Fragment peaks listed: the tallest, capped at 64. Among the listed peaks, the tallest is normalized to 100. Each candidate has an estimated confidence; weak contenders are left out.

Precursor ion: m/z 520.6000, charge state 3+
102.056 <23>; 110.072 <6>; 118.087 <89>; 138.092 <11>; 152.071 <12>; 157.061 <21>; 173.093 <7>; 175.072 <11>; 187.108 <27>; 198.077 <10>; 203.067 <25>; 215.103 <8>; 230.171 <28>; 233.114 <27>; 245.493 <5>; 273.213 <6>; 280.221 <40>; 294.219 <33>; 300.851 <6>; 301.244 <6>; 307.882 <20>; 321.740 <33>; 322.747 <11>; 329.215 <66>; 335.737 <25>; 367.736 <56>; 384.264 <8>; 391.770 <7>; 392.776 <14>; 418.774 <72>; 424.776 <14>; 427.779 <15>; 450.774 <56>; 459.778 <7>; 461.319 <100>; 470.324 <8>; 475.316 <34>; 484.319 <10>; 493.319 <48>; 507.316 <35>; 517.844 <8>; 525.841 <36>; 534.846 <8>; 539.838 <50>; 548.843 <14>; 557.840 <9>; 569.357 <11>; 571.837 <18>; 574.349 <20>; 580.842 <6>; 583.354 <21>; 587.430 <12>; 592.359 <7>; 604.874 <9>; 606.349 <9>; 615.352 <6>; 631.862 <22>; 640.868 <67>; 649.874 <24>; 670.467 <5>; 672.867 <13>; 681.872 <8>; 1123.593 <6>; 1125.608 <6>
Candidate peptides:
1. (+229.16)-K(+229.16)M(+15.99)PS(+79.97)IESDV (98%)
Modified residues: a TMT 6/10/11-plex tag on the N-terminus, a TMT 6/10/11-plex tag on K1, oxidation on M2 and phosphorylation on S4 | Chemical formula: C58[13C]8H113N12[15N]2O24PS | Intensity explained: 28% | Backbone bonds with an ion: 4 of 8 | Protein: Glutamate receptor ionotropic, NMDA 2A (Grin2a, P35436) | Residues: 1456-1464 | Species: Mus musculus | Residues the ladder does not order: P3-S7
Fragment assignments:
y1 118.087
y2 233.114
b1 587.430
b1 2+ 294.219
b2 2+ 367.736
y2-H2O 215.103
b2-CH4SO 670.467
b4-H3PO4 2+ 450.774
b5-H3PO4 2+ 507.316
b6-H3PO4 2+ 571.837
b7-H3PO4 2+ 615.352
b8-H3PO4 2+ 672.867
Imm-E 102.056
cleaved tag 230.171

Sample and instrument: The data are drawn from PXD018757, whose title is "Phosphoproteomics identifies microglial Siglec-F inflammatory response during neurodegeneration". The sample originates from Mus musculus. The sample: method: TMT labelled, phosphopeptide enrichment, LC-MS/MS. The sample was digested using trypsin. For these spectra the fragmentation method was HCD.